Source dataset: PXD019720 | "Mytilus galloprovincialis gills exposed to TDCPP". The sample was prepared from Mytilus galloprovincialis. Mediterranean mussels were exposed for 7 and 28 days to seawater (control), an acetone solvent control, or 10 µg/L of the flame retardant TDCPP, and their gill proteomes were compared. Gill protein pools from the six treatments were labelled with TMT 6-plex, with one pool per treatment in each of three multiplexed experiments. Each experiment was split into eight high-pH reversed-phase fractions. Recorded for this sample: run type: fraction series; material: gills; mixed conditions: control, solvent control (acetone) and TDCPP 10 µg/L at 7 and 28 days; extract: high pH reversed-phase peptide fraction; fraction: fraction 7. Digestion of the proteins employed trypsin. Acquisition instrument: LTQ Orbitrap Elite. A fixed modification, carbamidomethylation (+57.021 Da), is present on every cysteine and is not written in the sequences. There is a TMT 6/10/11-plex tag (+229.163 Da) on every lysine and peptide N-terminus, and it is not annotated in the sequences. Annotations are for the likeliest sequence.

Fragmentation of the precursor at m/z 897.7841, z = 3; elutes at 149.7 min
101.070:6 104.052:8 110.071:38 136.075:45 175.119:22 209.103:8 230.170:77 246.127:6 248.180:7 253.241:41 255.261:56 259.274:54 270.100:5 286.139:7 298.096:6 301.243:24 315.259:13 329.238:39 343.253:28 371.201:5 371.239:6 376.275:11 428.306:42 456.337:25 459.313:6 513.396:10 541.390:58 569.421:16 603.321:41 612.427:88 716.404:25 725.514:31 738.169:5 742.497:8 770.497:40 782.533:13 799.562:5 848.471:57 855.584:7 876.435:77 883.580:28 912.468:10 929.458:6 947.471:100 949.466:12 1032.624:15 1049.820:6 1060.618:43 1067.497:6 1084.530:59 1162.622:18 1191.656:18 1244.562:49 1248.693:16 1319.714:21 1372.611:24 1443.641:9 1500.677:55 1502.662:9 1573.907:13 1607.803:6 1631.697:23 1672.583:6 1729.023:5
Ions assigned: 175.119 (y1 +R) | 603.321 (y6) | 716.404 (y7 +I) | 876.435 (y8 +C) | 947.471 (y9 +A) | 1084.530 (y10 +H) | 1244.562 (y11 +C) | 1372.611 (y12 +Q) | 1500.677 (y14 +GA) | 329.238 (b1 +V) | 428.306 (b2 +V) | 541.390 (b3 +I) | 612.427 (b4 +A) | 725.514 (b5 +L) | 782.533 (b6 +G) | 1060.618 (b8 +DY) | 1191.656 (b9 +M) | 1248.693 (b10 +G) | 1319.714 (b11 +A) | 1607.803 (b13 +QC) | 371.201 (y3-NH3) | 929.458 (y9-H2O) | 1067.497 (y10-NH3) | 301.243 (a1) | 513.396 (a3) | 1032.624 (a8) | 209.103 (int HA) | 270.100 (int CH-CO) | 286.139 (int LGD) | 298.096 (int CH) | 101.070 (immonium Q) | 104.052 (immonium M) | 110.071 (immonium H) | 136.075 (immonium Y) | 230.170 (whole tag)
Candidate: VVIALGDYMGAQCHACIGGTNVR - very high, 99%
Modified residues: only the fixed ones | Precursor mass error: +0.4 ppm | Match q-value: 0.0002 | Protein: RNA helicase (MGAL_10B032389, A0A8B6F7Z1) | Location: 273-295 | Measured neutral mass: 2690.330 Da | Residues whose order the peaks leave open: D7-Y8, G18-V22